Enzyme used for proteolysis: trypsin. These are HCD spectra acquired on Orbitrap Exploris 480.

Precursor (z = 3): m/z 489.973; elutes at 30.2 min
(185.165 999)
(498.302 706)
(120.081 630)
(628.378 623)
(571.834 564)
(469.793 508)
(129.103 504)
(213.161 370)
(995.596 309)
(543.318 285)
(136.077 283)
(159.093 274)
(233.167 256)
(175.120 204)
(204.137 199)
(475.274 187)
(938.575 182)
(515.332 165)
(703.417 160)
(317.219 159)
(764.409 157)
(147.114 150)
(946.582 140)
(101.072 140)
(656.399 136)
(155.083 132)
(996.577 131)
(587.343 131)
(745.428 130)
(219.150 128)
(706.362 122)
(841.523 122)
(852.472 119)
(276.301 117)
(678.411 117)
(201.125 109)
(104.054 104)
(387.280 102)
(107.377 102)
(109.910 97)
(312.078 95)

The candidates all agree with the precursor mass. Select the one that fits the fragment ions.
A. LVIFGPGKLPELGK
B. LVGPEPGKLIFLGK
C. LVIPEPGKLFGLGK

Candidate A. The counts of b and y ions that match are 13 for A, 5 for B and 6 for C.

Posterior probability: 99%
Peaks accounted for: imm F 120.081, y1-H2O 129.103, y1 147.114, int(GP) 155.083, a2 185.165, y2 204.137, b2 213.161, y3 317.219, y9(2+) 469.793, y10(2+) 498.302, y5 543.318, y11(2+) 571.834, y12(2+) 628.378, y6 656.399, y8 841.523, y9 938.575, y10 995.596